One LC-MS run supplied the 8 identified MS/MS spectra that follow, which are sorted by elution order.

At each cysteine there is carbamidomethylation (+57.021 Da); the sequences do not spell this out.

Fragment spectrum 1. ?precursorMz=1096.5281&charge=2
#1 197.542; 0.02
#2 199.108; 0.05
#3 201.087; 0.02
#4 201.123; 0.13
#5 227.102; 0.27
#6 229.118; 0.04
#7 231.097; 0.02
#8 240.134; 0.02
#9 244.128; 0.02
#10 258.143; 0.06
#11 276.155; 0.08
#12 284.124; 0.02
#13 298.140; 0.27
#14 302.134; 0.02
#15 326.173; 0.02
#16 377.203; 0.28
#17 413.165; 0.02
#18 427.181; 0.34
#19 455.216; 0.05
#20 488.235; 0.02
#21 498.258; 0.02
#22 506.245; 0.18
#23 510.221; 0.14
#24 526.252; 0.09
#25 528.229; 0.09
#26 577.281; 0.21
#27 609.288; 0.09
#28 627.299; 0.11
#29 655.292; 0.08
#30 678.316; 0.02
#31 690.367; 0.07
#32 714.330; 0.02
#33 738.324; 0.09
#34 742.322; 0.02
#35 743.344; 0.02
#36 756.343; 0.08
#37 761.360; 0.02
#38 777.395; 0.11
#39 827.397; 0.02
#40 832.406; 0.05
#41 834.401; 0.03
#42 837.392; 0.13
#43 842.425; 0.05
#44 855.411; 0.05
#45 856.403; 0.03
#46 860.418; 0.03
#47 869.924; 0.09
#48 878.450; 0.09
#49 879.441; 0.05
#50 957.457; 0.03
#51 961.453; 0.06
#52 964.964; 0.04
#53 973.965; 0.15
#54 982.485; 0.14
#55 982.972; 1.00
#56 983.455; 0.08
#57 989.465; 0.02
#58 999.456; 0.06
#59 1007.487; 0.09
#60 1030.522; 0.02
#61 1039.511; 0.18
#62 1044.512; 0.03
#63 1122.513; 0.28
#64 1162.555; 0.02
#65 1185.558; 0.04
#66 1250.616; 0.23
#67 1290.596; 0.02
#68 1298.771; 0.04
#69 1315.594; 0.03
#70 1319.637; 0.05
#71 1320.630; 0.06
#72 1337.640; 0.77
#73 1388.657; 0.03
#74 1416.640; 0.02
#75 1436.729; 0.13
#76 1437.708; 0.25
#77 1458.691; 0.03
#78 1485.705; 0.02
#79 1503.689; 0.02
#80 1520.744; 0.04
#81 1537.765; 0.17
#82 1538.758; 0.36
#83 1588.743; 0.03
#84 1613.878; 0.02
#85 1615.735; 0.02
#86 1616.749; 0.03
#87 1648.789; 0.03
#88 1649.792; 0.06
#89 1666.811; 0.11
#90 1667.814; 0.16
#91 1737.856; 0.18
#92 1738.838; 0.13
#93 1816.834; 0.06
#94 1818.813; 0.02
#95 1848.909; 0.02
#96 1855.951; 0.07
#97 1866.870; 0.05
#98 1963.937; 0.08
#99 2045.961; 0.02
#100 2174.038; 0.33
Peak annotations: {"y2 +EK": 276.155, "y3 +T": 377.203, "y4 +E": 506.245, "y5 +A": 577.281, "y6 +L": 690.367, "y7 +S": 777.395, "y8 +T": 878.450, "y9 +E": 1007.487, "y10 +D": 1122.513, "y11 +K": 1250.616, "y12 +S": 1337.640, "y13 +V": 1436.729, "y14 +T": 1537.765, "y15 +E": 1666.811, "y16 +A": 1737.856, "y17 +E": 1866.870, "y18 +P": 1963.937, "y18++": 982.485, "b2 +DL": 229.118, "b3 +P": 326.173, "b4 +E": 455.216, "b5 +A": 526.252, "b6 +E": 655.292, "b7 +T": 756.343, "b8 +V": 855.411, "b11 +SKD": 1185.558, "b19": 2045.961, "y2-H2O": 258.143, "y4-H2O": 488.235, "y9-H2O": 989.465, "y12-H2O": 1319.637, "y12-NH3": 1320.630, "y14-NH3": 1520.744, "y15-H2O": 1648.789, "y15-NH3": 1649.792, "y16-H2O++": 860.418, "y18-NH3++": 973.965, "b7-H2O": 738.324, "b8-H2O": 837.392, "b14-NH3++": 743.344, "a2": 201.123, "a5": 498.258, "a6": 627.299, "int PE-CO": 199.108, "int EA": 201.087, "int PE": 227.102, "int ET": 231.097, "int KD": 244.128, "int AET-H2O": 284.124, "int PEA": 298.140, "int AET": 302.134, "int PEAE": 427.181, "int PEAET": 528.229, "y15 isotope": 1667.814}
Top hit: DLPEAETVSKDETSLAETEK [high, 99%]
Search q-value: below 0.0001; Neutral mass: 2191.042 Da

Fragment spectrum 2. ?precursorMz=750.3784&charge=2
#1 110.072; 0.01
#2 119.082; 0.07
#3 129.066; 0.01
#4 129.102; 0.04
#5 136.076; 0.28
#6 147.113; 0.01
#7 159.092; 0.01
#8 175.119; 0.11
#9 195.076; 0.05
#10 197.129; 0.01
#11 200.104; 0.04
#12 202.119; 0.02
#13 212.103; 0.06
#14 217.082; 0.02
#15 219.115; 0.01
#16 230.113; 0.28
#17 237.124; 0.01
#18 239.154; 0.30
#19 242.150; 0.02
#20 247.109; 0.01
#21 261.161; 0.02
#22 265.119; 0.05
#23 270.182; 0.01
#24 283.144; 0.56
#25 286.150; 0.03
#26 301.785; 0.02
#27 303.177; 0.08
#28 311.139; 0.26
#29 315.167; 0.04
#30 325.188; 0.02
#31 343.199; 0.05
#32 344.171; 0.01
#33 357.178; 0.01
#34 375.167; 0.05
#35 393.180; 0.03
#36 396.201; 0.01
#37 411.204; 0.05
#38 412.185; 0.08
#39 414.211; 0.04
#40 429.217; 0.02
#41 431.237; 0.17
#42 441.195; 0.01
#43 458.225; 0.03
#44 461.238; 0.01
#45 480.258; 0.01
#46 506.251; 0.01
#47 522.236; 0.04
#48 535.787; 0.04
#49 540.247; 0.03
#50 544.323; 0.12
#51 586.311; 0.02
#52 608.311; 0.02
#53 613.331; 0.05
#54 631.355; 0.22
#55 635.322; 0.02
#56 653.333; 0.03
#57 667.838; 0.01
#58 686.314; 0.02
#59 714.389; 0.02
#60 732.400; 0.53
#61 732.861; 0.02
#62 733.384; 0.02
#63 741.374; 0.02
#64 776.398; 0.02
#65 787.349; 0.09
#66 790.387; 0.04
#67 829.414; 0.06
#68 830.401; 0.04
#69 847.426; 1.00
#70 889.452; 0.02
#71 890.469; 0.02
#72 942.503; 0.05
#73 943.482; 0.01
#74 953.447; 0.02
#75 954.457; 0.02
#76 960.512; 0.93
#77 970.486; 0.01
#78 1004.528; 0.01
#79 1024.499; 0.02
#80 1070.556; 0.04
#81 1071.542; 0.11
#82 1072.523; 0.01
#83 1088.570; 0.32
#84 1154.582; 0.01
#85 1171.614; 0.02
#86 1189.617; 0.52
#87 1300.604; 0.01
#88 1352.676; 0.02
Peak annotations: {"y1 +R": 175.119, "y2 +Q": 303.177, "y3 +Q": 431.237, "y4 +I": 544.323, "y5 +S": 631.355, "y6 +T": 732.400, "y7 +D": 847.426, "y8 +L": 960.512, "y9 +Q": 1088.570, "y10 +T": 1189.617, "y11 +Y": 1352.676, "b2 +FY": 311.139, "b3 +T": 412.185, "b4 +Q": 540.247, "b5 +L": 653.333, "y2-NH3": 286.150, "y3-NH3": 414.211, "y6-H2O": 714.389, "y7-H2O": 829.414, "y7-NH3": 830.401, "y8-H2O": 942.503, "y8-NH3": 943.482, "y9-H2O": 1070.556, "y9-NH3": 1071.542, "y9-H2O++": 535.787, "y10-H2O": 1171.614, "y10-H2O++": 586.311, "y11-H2O++": 667.838, "b4-H2O": 522.236, "b5-H2O": 635.322, "a2": 283.144, "p-H2O++": 741.374, "int TQ-CO": 202.119, "int TQ-H2O": 212.103, "int DT": 217.082, "int TQ": 230.113, "int YT-CO": 237.124, "int QL": 242.150, "int YT-H2O": 247.109, "int YT": 265.119, "int TQL-H2O": 325.188, "int TQL": 343.199, "int QLD": 357.178, "int YTQ-H2O": 375.167, "int YTQ": 393.180, "int TQLD": 458.225, "Y immonium": 136.076}
Top hit: FYTQLDTSIQQR [high, 99%]
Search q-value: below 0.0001; Neutral mass: 1498.742 Da

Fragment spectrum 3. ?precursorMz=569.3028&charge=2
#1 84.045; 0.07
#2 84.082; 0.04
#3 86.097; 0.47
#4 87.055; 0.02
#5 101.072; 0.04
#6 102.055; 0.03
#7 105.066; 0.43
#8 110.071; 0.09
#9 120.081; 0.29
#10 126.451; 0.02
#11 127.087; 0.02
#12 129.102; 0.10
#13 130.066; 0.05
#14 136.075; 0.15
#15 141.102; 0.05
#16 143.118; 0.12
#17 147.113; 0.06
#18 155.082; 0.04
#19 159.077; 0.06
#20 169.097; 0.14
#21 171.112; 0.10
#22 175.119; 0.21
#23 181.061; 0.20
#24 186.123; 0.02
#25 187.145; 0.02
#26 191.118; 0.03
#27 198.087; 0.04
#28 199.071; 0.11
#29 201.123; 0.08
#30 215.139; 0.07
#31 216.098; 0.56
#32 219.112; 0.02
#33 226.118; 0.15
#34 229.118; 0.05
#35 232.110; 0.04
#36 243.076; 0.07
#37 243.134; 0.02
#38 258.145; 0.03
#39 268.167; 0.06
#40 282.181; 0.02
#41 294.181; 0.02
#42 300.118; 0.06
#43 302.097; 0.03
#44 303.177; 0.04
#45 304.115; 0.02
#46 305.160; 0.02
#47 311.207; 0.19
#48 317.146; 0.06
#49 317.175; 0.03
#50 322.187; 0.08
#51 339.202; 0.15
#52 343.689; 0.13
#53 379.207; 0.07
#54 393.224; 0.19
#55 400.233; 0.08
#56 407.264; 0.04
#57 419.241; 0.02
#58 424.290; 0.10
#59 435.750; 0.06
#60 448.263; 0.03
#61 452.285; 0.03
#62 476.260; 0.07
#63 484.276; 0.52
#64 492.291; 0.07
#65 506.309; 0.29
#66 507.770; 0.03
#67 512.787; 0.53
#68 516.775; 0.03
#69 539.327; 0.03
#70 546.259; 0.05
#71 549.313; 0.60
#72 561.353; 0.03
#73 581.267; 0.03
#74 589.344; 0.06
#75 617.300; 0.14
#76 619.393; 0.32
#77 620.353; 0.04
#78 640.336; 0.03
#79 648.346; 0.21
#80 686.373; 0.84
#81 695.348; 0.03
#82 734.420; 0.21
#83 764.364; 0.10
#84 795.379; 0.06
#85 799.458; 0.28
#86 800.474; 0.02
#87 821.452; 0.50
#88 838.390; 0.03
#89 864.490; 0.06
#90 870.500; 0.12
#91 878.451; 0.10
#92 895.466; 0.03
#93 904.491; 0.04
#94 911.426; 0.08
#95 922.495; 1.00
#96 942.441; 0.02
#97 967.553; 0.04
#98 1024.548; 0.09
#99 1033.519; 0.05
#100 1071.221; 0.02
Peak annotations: {"y1 +R": 175.119, "y2 +F": 322.187, "y3 +A": 393.224, "y4 +L": 506.309, "y5 +I": 619.393, "y6 +D": 734.420, "y7 +S": 821.452, "y8 +T": 922.495, "b2 +SQ": 216.098, "b3 +T": 317.146, "y2-NH3": 305.160, "y8-H2O": 904.491, "y9-H2O++": 516.775, "b2-H2O": 198.087, "b2-NH3": 199.071, "b3-NH3": 300.118, "int TSD": 304.115, "Q-NH3 immonium": 84.045, "L/I immonium": 86.097, "Q immonium": 101.072, "F immonium": 120.081}
Top hit: SQTSDILAFR [fairly high, 90%]
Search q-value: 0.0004; Neutral mass: 1136.591 Da

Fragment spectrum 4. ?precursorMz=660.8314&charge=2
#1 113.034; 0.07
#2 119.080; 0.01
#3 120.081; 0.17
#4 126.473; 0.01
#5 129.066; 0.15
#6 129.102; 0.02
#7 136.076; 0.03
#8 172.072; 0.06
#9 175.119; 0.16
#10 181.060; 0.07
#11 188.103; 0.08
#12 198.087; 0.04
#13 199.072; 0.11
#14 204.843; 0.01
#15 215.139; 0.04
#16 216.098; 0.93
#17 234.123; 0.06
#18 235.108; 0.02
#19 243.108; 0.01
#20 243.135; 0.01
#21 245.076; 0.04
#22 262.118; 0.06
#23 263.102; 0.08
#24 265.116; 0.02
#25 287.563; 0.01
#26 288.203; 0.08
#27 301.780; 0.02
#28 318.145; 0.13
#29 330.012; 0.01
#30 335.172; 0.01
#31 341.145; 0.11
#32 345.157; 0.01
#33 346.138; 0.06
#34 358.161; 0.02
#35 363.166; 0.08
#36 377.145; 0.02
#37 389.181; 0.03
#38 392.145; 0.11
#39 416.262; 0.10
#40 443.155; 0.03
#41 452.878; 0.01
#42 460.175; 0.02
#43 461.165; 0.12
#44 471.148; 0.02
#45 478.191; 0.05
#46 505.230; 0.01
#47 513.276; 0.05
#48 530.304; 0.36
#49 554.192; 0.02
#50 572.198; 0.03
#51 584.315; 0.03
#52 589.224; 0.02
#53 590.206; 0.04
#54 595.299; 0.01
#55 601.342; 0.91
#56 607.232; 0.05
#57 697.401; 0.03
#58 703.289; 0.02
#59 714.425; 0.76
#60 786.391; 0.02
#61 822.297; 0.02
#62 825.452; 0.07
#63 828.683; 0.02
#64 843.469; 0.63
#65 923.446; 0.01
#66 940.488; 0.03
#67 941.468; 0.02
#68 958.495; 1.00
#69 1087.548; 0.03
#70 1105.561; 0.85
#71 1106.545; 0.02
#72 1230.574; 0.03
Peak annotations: {"y1 +R": 175.119, "y2 +L": 288.203, "y3 +Q": 416.262, "y4 +N": 530.304, "y5 +A": 601.342, "y6 +L": 714.425, "y7 +E": 843.469, "y8 +D": 958.495, "y9 +F": 1105.561, "b2 +TN": 216.098, "b3 +F": 363.166, "b4 +D": 478.191, "b5 +E": 607.232, "y4-NH3": 513.276, "y5-NH3": 584.315, "y6-NH3": 697.401, "y7-H2O": 825.452, "y8-H2O": 940.488, "y8-NH3": 941.468, "y9-H2O": 1087.548, "b2-H2O": 198.087, "b2-NH3": 199.072, "b3-H2O": 345.157, "b3-NH3": 346.138, "b4-NH3": 461.165, "b5-H2O": 589.224, "b5-NH3": 590.206, "b6-NH3": 703.289, "a2": 188.103, "a3": 335.172, "int EL-CO": 215.139, "int NF-CO": 234.123, "int FD-CO": 235.108, "int NQ": 243.108, "int EL": 243.135, "int DE": 245.076, "int NF": 262.118, "int FD": 263.102, "int DEL": 358.161, "int NFD": 377.145, "int FDE": 392.145, "int FDEL": 505.230, "F immonium": 120.081}
Top hit: TNFDELANQLR [high, 99%]
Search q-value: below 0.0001; Neutral mass: 1319.648 Da

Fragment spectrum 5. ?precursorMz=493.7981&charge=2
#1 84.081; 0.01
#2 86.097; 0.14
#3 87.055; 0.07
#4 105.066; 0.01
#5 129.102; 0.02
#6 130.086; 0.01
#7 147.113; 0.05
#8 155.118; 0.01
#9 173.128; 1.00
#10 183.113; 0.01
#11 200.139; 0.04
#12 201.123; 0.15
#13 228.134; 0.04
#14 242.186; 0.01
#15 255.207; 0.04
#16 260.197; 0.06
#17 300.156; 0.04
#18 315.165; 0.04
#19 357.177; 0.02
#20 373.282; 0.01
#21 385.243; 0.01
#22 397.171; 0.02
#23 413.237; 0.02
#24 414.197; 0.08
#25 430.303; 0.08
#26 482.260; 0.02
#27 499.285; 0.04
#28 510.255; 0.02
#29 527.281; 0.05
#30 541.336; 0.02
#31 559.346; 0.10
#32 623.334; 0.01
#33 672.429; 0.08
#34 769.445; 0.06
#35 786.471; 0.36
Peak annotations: {"y1 +K": 147.113, "y2 +L": 260.197, "y3 +I": 373.282, "y4 +G": 430.303, "y5 +E": 559.346, "y6 +L": 672.429, "y7 +N": 786.471, "b2 +SI": 201.123, "b3 +N": 315.165, "y1-H2O": 129.102, "y1-NH3": 130.086, "y2-H2O": 242.186, "y5-H2O": 541.336, "y7-NH3": 769.445, "b2-H2O": 183.113, "a2": 173.128, "int IN-CO": 200.139, "int IN": 228.134, "int LEG": 300.156, "int NLE": 357.177, "int LEGI": 413.237, "int NLEG": 414.197, "K-NH3 immonium": 84.081, "L/I immonium": 86.097, "N immonium": 87.055}
Top hit: SINLEGILK [high, 99%]
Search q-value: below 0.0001; Neutral mass: 985.582 Da

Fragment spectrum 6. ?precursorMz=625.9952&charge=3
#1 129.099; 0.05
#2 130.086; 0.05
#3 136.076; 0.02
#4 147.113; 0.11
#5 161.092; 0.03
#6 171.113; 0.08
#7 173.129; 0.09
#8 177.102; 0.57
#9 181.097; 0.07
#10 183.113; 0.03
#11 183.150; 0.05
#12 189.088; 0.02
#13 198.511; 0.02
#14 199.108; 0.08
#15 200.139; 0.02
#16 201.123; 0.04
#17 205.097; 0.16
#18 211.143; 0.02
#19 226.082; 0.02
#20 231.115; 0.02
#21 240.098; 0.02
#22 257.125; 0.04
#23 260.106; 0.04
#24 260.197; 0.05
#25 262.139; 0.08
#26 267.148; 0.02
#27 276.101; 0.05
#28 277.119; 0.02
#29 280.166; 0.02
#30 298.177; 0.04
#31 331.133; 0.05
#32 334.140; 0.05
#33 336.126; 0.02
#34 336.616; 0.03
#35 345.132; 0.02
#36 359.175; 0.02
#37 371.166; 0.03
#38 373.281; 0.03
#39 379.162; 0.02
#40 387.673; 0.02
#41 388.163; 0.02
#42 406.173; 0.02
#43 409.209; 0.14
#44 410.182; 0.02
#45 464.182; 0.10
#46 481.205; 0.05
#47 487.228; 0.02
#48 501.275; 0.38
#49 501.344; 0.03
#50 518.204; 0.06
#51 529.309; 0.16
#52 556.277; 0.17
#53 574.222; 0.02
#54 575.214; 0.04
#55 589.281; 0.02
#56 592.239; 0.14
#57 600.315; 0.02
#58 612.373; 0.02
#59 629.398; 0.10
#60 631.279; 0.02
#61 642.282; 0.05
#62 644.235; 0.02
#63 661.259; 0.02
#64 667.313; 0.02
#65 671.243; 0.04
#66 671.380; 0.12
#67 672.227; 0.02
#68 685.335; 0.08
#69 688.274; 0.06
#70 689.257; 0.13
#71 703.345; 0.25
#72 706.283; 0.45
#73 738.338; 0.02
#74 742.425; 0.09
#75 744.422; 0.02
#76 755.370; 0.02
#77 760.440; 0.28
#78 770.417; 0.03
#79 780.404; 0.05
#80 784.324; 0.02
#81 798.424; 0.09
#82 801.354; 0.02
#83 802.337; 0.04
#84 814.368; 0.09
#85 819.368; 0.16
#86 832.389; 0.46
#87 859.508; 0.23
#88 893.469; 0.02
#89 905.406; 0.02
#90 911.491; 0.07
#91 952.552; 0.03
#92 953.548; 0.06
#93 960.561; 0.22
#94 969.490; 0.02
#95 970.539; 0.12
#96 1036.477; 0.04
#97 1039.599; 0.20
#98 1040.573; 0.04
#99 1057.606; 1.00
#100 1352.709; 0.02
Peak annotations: {"y1 +K": 147.113, "y2 +L": 260.197, "y3 +L": 373.281, "y4 +Q": 501.344, "y5 +Q": 629.398, "y6 +M": 760.440, "y7 +V": 859.508, "y8 +T": 960.561, "y9 +P": 1057.606, "y9++": 529.309, "b2 +TS": 189.088, "b3 +M(ox)": 336.126, "b4 +Q": 464.182, "b5 +Q": 592.239, "b6 +N": 706.283, "b7 +I": 819.368, "y1-NH3": 130.086, "y5-NH3": 612.373, "y9-H2O": 1039.599, "y9-NH3": 1040.573, "b5-NH3": 575.214, "b6-CH4SO": 642.282, "b6-H2O": 688.274, "b6-NH3": 689.257, "b7-CH4SO": 755.370, "b7-H2O": 801.354, "b7-NH3": 802.337, "a2": 161.092, "int PT-CO": 171.113, "int TV-CO": 173.129, "int PT-H2O": 181.097, "int TV-H2O": 183.113, "int IP-CO": 183.150, "int PT": 199.108, "int TV": 201.123, "int IP": 211.143, "int VM": 231.115, "int QQ": 257.125, "int MQ": 260.106, "int M(ox)Q": 276.101, "int PTV-H2O": 280.166, "int PTV": 298.177, "int VMQ": 359.175, "int QQN": 371.166, "int MQQ": 388.163, "int M(ox)QQN": 518.204, "int PTVMQQ": 685.335}
Top hit: TSM(ox)QQNIPTVMQQLLK [high, 99%]
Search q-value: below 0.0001; Neutral mass: 1874.964 Da

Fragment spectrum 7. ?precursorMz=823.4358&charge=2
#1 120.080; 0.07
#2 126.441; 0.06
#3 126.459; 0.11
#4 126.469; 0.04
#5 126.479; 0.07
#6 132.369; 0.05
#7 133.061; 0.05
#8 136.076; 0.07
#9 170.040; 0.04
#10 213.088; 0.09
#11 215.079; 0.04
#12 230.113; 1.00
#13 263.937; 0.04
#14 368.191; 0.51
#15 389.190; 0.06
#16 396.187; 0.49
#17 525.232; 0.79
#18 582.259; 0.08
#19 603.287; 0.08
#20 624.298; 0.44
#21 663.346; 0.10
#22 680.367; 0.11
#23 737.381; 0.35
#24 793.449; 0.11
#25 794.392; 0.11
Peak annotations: {"y1 +N": 133.061, "y2 +P": 230.113, "b5": 396.187, "b6 +E": 525.232, "b7 +V": 624.298, "b8 +I": 737.381, "b9 +G": 794.392, "y2-NH3": 213.088, "a5": 368.191}
Top hit: (pyro)-QGGGIEVIGIQNPAVPN [fairly high, 90%]
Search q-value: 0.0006; Neutral mass: 1644.857 Da

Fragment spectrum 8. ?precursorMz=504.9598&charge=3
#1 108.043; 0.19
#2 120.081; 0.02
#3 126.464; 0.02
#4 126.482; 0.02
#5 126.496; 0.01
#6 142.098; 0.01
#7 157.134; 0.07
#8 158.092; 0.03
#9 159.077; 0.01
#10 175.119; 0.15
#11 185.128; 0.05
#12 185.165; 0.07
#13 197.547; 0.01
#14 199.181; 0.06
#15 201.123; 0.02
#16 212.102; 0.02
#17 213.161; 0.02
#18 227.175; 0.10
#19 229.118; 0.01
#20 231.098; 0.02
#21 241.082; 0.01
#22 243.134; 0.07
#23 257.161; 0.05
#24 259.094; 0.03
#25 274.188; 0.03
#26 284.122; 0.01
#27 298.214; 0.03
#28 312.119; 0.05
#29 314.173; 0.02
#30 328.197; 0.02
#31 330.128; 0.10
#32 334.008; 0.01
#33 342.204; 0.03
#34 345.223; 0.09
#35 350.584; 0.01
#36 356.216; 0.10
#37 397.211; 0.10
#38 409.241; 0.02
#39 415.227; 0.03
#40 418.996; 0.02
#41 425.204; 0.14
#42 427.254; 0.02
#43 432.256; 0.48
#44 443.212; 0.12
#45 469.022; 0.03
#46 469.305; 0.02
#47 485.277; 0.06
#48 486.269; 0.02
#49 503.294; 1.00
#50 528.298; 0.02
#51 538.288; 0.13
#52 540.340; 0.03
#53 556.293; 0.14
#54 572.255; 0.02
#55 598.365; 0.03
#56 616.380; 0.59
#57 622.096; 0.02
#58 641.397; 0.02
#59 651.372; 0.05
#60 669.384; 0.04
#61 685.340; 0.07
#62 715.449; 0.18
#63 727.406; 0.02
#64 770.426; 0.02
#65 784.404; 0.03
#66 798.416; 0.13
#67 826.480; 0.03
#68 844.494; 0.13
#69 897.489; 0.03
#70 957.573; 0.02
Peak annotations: {"y1 +R": 175.119, "y2 +V": 274.188, "y3 +A": 345.223, "y4 +S": 432.256, "y5 +A": 503.294, "y6 +L": 616.380, "y7 +V": 715.449, "y8 +E": 844.494, "y9 +L": 957.573, "b2 +EE": 259.094, "b3 +A": 330.128, "b4 +I": 443.212, "b5 +L": 556.293, "b6 +L": 669.384, "b7 +E": 798.416, "b8 +V": 897.489, "y1-NH3": 158.092, "y2-NH3": 257.161, "y3-NH3": 328.197, "y4-NH3": 415.227, "y5-H2O": 485.277, "y5-NH3": 486.269, "y6-H2O": 598.365, "y8-H2O": 826.480, "b2-H2O": 241.082, "b3-H2O": 312.119, "b4-H2O": 425.204, "b5-H2O": 538.288, "b6-H2O": 651.372, "a2": 231.098, "a7": 770.426, "int AI-CO": 157.134, "int AS": 159.077, "int AI": 185.128, "int VL-CO": 185.165, "int IL-CO": 199.181, "int EV-CO": 201.123, "int VL": 213.161, "int IL": 227.175, "int EV": 229.118, "int LE": 243.134, "int AIL": 298.214, "int EAI": 314.173, "int LEV": 342.204, "int LLE": 356.216, "int EAIL": 427.254, "int ILLE": 469.305}
Top hit: EEAILLEVLASAVR [high, 99%]
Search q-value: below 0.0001; Neutral mass: 1511.858 Da

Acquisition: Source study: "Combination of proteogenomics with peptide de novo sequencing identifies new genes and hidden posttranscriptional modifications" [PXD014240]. Origin (species): Sordaria macrospora. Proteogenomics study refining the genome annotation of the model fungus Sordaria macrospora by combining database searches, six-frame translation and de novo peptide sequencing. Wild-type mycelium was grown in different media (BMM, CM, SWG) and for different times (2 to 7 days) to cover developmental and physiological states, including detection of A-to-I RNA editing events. Sample conditions: strain: R19027 (wild type); genotype: wild type; genome: PRJNA391581; material: mycelium; time: 7 days; medium: BMM liquid medium; method: trypsin digestion, pH 8. Digestion: trypsin.